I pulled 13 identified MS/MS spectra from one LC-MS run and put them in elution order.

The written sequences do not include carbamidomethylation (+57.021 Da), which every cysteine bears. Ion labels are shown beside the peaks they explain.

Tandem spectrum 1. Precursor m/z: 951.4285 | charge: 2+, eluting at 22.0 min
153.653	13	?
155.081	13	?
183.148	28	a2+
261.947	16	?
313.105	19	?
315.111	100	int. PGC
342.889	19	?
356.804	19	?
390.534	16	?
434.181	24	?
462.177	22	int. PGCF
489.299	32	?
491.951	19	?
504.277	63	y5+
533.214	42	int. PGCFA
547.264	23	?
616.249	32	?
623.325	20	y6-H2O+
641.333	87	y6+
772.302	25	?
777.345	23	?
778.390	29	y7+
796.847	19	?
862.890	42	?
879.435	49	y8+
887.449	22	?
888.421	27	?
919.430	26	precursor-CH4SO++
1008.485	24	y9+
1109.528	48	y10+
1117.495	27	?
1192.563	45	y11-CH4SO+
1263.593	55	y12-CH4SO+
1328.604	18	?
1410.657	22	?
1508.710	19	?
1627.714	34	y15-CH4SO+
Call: LPGCFAM(ox)TETHHGSNVK (high)
Calculated monoisotopic mass: 1900.8560 Da
Bonds covered: 6 of 16
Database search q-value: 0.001
Species: Flavobacterium johnsoniae

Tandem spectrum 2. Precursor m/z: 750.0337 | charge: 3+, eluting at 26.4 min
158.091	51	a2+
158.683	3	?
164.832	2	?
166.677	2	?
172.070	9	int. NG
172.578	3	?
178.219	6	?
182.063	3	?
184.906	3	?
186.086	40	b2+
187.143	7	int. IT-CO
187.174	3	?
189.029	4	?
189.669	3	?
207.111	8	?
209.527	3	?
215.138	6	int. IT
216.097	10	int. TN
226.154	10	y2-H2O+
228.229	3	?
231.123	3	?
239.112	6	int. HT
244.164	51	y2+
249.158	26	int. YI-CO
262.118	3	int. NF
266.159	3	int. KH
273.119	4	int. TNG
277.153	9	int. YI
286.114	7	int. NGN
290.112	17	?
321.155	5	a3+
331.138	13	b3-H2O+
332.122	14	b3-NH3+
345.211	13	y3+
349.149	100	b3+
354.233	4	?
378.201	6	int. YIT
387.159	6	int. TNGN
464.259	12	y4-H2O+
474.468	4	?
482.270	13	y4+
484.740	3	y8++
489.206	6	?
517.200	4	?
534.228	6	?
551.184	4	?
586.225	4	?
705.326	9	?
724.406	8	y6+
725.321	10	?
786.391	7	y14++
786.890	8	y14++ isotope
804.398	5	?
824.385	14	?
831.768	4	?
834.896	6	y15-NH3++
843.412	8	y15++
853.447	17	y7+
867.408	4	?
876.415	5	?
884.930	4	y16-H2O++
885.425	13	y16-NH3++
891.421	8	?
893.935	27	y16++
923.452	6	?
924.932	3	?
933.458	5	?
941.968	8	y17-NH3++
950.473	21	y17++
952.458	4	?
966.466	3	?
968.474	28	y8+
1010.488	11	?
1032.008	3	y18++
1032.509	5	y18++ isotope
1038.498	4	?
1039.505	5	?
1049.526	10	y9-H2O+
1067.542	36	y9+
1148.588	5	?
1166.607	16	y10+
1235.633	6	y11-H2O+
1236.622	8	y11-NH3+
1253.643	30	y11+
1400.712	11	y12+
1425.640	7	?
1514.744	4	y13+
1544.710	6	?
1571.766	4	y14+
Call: NAYITNGNFSVVDENKHTPK (very high)
Calculated monoisotopic mass: 2247.0920 Da
Bonds covered: 16 of 19
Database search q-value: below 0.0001
Species: Flavobacterium johnsoniae

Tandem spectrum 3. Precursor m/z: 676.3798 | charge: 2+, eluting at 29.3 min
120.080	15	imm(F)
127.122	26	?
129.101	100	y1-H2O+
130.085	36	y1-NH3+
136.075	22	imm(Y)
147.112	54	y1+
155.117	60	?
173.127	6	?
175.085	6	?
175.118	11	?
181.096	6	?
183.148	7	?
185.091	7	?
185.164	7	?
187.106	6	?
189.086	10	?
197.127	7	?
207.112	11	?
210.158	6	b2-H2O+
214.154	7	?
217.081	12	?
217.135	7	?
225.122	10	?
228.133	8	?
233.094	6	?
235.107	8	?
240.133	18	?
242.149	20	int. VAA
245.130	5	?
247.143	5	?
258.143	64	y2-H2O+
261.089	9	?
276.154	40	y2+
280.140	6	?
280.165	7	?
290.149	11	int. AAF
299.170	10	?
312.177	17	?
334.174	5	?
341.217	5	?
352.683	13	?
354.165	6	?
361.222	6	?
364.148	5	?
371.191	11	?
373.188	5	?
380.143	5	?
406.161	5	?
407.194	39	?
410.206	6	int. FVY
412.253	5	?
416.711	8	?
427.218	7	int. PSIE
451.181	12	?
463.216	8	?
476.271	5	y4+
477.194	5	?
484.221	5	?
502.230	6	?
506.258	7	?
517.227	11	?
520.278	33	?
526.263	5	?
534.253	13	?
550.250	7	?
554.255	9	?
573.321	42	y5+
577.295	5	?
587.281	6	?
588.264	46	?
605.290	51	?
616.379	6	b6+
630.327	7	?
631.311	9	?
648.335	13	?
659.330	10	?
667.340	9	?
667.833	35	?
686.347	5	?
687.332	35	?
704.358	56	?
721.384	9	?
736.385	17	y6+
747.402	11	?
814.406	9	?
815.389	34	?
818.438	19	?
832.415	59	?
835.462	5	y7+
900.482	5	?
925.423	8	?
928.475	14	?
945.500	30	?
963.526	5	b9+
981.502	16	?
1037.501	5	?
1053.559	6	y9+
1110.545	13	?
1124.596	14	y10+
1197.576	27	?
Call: KVAAFVYPSIEK (very high)
Calculated monoisotopic mass: 1350.7547 Da
Bonds covered: 9 of 11
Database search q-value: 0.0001
Species: Flavobacterium johnsoniae

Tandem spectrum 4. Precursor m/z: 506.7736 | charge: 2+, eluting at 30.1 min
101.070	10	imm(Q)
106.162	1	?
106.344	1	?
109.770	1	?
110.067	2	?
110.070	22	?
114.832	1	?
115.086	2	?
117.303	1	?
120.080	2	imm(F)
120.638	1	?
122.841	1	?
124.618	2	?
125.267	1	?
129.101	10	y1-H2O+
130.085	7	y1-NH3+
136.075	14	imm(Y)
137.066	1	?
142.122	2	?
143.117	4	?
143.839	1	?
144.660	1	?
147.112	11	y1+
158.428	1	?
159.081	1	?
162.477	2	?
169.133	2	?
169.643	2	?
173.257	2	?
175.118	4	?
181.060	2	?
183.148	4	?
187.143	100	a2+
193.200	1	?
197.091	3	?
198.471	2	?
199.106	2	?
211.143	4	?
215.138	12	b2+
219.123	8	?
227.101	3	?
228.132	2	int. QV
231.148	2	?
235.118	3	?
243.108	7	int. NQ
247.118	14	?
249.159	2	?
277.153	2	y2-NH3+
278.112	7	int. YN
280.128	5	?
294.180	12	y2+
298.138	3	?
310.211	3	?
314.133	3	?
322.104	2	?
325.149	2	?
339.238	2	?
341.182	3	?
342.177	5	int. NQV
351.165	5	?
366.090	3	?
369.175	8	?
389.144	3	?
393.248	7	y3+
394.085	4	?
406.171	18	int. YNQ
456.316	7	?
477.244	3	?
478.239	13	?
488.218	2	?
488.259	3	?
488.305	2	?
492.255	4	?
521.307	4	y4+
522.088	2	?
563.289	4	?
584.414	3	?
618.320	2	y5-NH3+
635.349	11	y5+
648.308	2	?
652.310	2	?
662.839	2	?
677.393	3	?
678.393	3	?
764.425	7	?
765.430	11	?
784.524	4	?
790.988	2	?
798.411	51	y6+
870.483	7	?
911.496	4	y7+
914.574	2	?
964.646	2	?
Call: TLYNQVFK (very high)
Calculated monoisotopic mass: 1011.5389 Da
Bonds covered: 7 of 7
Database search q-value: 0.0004
Species: Flavobacterium johnsoniae

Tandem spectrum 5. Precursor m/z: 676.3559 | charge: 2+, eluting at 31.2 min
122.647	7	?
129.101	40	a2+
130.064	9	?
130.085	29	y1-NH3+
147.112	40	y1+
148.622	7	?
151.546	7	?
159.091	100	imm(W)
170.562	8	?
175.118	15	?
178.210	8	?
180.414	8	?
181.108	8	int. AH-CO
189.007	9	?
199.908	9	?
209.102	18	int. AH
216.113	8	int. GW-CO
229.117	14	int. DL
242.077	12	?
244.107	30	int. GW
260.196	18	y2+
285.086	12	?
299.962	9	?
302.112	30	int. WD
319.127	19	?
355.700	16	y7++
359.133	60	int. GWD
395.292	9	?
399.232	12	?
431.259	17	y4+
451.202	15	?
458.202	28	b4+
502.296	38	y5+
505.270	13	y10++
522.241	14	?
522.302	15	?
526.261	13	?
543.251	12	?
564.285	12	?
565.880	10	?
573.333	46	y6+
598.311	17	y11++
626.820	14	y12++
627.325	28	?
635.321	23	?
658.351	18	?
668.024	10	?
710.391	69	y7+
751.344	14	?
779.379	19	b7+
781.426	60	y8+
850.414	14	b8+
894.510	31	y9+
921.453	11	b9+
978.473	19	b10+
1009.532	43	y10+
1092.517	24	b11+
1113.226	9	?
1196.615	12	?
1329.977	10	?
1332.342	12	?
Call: VGWDLAHAAGNIK (very high)
Calculated monoisotopic mass: 1350.7044 Da
Bonds covered: 12 of 12
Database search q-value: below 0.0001
Species: Flavobacterium johnsoniae

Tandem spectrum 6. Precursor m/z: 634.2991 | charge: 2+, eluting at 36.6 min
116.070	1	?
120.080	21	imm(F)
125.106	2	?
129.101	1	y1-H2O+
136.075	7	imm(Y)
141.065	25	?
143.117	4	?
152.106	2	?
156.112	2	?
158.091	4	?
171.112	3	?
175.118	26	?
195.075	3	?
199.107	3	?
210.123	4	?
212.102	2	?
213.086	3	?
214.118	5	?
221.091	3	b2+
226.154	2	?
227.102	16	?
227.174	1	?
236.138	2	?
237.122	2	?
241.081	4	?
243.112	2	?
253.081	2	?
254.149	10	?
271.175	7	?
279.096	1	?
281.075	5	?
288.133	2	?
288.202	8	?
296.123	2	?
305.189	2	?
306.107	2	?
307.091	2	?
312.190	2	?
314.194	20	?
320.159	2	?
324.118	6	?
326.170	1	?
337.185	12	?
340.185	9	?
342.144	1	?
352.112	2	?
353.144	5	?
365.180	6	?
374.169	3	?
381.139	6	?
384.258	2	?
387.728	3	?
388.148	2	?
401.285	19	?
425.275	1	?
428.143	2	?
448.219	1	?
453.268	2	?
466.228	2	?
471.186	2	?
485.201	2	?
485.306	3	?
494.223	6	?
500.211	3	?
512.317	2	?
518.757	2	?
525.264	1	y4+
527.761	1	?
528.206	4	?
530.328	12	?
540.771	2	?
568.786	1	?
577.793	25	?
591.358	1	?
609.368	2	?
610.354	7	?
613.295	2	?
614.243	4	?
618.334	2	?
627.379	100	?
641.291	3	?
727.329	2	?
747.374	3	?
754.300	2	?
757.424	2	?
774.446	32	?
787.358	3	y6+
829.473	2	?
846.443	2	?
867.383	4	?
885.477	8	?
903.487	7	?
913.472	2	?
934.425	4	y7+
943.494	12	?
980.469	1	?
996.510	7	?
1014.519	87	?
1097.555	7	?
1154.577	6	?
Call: YGIFFDNTYK (high)
Calculated monoisotopic mass: 1266.5921 Da
Bonds covered: 4 of 9
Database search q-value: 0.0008
Species: Flavobacterium johnsoniae

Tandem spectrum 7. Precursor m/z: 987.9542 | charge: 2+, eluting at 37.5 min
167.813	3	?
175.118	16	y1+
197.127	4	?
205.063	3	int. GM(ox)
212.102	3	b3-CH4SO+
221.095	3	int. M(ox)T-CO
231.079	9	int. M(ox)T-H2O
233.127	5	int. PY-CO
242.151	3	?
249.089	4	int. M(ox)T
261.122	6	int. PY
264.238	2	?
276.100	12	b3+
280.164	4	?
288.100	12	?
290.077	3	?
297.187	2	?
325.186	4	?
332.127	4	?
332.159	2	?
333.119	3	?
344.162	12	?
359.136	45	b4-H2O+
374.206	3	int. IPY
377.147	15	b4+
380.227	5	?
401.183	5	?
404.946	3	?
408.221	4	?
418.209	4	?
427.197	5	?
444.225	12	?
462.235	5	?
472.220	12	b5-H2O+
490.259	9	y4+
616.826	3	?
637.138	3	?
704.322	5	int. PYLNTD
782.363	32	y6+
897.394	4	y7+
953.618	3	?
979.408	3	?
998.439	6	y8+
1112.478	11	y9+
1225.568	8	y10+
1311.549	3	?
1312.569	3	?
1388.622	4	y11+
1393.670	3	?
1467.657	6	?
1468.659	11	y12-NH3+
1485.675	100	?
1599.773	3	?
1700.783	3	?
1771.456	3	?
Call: AGM(ox)TIPYLNTDYELSDR (very high)
Calculated monoisotopic mass: 1973.9041 Da
Bonds covered: 10 of 16
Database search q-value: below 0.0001
Species: Flavobacterium johnsoniae

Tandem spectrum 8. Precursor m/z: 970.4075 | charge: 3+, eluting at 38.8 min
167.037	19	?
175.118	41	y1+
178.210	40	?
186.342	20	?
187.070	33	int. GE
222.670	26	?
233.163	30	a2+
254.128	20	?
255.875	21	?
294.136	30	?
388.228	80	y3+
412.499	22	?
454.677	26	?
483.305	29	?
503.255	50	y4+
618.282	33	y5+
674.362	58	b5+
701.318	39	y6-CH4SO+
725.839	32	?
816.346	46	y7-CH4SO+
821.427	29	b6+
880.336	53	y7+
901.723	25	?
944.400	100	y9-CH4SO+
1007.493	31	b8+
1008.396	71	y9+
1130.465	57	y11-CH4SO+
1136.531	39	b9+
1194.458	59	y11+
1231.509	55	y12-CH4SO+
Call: FLLHYFGEEFDSETGEGADM(ox)DDNVR (high)
Calculated monoisotopic mass: 2908.2134 Da
Bonds covered: 11 of 24
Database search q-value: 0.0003
Species: Flavobacterium johnsoniae

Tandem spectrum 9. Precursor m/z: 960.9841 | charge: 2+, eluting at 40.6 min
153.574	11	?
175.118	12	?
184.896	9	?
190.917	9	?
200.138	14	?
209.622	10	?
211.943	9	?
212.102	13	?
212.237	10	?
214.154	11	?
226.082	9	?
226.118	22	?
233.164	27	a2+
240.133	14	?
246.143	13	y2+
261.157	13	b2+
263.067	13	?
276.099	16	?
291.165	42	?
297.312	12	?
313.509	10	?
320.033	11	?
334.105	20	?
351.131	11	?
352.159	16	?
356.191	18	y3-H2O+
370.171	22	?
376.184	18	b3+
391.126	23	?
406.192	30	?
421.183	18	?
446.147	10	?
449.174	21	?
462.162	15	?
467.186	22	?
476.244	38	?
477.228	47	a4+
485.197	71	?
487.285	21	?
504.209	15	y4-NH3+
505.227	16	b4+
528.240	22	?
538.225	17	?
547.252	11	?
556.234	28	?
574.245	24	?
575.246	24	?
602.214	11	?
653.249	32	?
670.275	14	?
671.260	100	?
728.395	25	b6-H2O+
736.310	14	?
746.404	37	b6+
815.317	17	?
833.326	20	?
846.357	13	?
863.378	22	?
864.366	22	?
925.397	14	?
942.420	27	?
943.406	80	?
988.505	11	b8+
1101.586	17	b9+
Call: FLDEKIQNIIADM(ox)QLN (high)
Calculated monoisotopic mass: 1919.9663 Da
Bonds covered: 7 of 15
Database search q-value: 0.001
Species: Flavobacterium johnsoniae

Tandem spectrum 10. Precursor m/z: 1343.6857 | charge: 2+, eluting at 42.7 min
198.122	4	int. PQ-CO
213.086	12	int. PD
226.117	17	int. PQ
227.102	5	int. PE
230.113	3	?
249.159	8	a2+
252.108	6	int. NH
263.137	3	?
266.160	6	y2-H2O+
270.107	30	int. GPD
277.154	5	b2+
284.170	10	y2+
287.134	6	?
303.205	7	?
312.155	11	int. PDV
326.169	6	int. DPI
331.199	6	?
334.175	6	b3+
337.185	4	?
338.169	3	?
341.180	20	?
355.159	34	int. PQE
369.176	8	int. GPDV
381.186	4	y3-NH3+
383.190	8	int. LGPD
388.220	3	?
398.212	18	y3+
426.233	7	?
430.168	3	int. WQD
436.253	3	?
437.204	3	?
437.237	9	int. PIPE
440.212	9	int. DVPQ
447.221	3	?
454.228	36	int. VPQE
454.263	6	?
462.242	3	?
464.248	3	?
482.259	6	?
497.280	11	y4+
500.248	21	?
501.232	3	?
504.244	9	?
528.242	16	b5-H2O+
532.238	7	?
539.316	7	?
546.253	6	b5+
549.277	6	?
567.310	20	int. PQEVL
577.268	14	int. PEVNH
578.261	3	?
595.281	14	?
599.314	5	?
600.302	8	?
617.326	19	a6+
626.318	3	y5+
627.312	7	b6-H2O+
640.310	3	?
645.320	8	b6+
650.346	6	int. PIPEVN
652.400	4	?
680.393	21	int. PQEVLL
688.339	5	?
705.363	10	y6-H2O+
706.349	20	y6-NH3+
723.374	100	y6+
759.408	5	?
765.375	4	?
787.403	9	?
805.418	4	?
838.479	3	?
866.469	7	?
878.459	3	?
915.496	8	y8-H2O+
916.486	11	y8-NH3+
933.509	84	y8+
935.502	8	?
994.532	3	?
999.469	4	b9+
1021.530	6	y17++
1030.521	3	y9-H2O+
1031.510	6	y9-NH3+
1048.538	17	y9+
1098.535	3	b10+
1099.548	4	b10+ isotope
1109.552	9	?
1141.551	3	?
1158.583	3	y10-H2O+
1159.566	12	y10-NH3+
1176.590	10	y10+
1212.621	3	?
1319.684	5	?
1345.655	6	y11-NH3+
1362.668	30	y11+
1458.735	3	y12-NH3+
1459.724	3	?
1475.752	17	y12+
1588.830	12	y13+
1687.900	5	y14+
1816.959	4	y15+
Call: YLGPDVPQEVLLWQDPIPEVNHK (very high)
Calculated monoisotopic mass: 2685.3803 Da
Bonds covered: 17 of 22
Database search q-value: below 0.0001
Species: Flavobacterium johnsoniae

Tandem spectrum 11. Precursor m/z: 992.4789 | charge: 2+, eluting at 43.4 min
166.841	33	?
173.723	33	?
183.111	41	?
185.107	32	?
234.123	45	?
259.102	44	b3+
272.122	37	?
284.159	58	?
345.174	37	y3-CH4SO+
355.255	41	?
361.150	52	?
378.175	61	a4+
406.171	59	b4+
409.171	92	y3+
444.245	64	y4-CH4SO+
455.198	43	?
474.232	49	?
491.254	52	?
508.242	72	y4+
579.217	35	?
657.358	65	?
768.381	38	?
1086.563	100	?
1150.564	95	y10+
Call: GSNFLDSISTIQNVVM(ox)DK (high)
Calculated monoisotopic mass: 1982.9619 Da
Bonds covered: 5 of 17
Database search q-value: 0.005
Species: Flavobacterium johnsoniae

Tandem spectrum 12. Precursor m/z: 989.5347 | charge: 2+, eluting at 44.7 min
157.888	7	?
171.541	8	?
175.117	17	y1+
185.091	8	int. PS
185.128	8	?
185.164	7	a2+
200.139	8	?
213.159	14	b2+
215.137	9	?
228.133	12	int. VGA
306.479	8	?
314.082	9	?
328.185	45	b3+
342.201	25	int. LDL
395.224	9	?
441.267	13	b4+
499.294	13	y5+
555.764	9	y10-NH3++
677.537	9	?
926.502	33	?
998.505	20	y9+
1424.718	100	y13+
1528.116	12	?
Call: VLDLLPSLEWQNAPVGAR (high)
Calculated monoisotopic mass: 1977.0684 Da
Bonds covered: 7 of 17
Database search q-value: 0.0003
Species: Flavobacterium johnsoniae

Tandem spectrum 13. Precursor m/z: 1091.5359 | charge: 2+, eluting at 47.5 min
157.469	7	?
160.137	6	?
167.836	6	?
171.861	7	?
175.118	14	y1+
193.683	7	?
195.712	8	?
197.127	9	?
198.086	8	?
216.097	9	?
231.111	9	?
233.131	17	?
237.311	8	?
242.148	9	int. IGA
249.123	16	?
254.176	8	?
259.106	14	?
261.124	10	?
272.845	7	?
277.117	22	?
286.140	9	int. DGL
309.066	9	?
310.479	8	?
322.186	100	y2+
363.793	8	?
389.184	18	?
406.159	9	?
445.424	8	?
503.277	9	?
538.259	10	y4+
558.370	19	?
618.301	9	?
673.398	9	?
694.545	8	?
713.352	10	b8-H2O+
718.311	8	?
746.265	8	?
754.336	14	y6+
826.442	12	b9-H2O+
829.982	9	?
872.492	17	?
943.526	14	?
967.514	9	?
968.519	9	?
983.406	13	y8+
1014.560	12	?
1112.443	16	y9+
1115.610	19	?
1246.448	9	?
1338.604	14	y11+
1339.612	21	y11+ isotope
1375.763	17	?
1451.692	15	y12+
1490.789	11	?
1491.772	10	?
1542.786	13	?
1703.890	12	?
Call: FGIGADGLILLENDSETDFR (high)
Calculated monoisotopic mass: 2181.0590 Da
Bonds covered: 8 of 19
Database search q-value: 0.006
Species: Flavobacterium johnsoniae
Looks chimeric with: M(ox)IQIYNTTEEINTAAADLFTAAAQDAIAKR [z=3] - b2+ 261.124, b3+ 389.184, y5+ 558.370, y6+ 673.398, y8+ 872.492, y9+ 943.526, y10+ 1014.560, y11+ 1115.610, y13+ 1375.763, y14+ 1490.789, y17+ 1703.890

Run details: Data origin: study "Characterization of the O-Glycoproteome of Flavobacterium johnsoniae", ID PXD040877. The sample is from Flavobacterium johnsoniae UW101. Recorded for this sample: strain: UW101; material: soluble fraction; extract: SDS-PAGE gel bands, trypsin digest. Proteins were proteolysed with trypsin. Instrument of acquisition: Orbitrap Fusion Lumos.